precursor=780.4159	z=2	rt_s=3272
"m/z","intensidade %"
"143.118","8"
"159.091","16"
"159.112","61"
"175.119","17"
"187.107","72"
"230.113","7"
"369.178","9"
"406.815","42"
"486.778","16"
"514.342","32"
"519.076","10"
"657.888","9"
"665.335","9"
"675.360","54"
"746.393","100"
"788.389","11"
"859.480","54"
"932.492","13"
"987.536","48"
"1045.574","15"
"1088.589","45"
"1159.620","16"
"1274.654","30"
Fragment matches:
746.393: y7
187.107: b2
159.112: a2
675.360: y6
859.480: y8
987.536: y9
1088.589: y10
1274.654: y12
175.119: y1
1159.620: y11
230.113: internal-TQ
Best hit: SVVDATQIAGLNCLR
Posterior probability: 99%
Next best: n/a
Mods: none
Elemental formula: C65H114N20O22S
Explained intensity: 73%
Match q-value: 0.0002
Neutral mass: 1558.817 Da
Residues the ladder does not order: S1-V2, G10-L14

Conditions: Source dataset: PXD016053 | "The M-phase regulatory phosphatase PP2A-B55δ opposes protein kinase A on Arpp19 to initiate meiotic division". This one is from Xenopus laevis. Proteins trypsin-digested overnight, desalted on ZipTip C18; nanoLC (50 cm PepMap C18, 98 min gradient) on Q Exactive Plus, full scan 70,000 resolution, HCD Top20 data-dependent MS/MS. Peptides were generated by digestion with trypsin. Data were collected on Q Exactive Plus.